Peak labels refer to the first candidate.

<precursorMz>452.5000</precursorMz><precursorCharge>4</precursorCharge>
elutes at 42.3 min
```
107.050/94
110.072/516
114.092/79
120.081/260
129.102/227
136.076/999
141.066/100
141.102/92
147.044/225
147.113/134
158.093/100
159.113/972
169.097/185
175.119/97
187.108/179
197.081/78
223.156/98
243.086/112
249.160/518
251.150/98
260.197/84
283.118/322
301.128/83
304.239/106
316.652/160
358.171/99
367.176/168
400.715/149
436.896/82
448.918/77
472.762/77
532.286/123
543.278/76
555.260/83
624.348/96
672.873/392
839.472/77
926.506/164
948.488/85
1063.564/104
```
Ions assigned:
y1 147.11
y2 260.20
y7 839.47
y8 926.51
y9 1063.56
y9++ 532.29
y11++ 624.35
y12++ 672.87
y12+++ 448.92
b2 187.11
y1-H2O 129.10
b2-H2O 169.10
a2 159.11
int(LH-CO) 223.16
int(LH) 251.15
immonium H 110.07
immonium Y 136.08
ID: SVYIPALHSSVQQHLK
Certainty: probable
Not ruled out: n/a
Modifications: none; Chemical formula: C82H131N23O23; Intensity explained: 58%; Taxon: Homo sapiens; Order taken from the database: S1-V2, Y3-I4, A6-L7, S10-H14

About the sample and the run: Species: Homo sapiens. Sample details: strain: HEK293; material: cells; fraction: 06. Fragment ions were generated by HCD.